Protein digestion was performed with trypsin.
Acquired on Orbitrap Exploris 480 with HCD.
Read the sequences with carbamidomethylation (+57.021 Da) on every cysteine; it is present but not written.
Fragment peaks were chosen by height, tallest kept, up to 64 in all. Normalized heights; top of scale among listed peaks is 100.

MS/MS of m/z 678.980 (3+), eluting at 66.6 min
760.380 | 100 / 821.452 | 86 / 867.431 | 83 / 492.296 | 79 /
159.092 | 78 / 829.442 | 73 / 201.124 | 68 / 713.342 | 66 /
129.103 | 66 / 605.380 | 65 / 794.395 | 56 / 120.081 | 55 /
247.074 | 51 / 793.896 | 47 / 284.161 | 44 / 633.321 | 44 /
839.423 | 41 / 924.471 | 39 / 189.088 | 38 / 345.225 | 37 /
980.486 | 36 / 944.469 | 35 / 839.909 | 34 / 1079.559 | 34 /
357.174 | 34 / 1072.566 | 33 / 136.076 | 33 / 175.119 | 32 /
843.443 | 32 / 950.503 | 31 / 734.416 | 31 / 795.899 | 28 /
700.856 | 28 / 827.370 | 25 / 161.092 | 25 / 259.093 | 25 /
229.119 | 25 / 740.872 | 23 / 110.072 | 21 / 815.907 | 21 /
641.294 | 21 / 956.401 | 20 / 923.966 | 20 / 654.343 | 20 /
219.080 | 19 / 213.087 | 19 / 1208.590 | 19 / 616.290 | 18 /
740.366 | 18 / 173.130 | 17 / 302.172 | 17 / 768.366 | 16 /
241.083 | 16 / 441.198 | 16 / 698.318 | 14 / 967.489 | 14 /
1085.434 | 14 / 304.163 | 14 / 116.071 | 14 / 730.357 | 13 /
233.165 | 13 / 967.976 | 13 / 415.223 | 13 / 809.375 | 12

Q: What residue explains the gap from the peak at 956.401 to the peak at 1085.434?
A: The interval measures 129.033 and matches glutamate (E), residue mass 129.043.

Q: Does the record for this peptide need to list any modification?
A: No reportable modification.

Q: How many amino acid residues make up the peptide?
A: The peptide has 17 residues.

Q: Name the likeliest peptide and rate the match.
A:
  QMHMIGEEEESEIFGLR, probability 99%

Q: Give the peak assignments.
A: 110.072 Imm-H, 120.081 Imm-F, 175.119 y1, 345.225 y3, 492.296 y4, 605.380 y5, 641.294 b5, 698.318 b6, 734.416 y6, 821.452 y7, 827.370 b7, 950.503 y8, 956.401 b8, 1079.559 y9, 1085.434 b9, 1208.590 y10
Likely interfering peptide: TSIFWNDVKDPVSIEER (3+, m/z 679.01): 189.088 b2, 302.172 b3, 304.163 y2, 633.321 y5, 829.442 y7, 944.469 y8, 1072.566 y9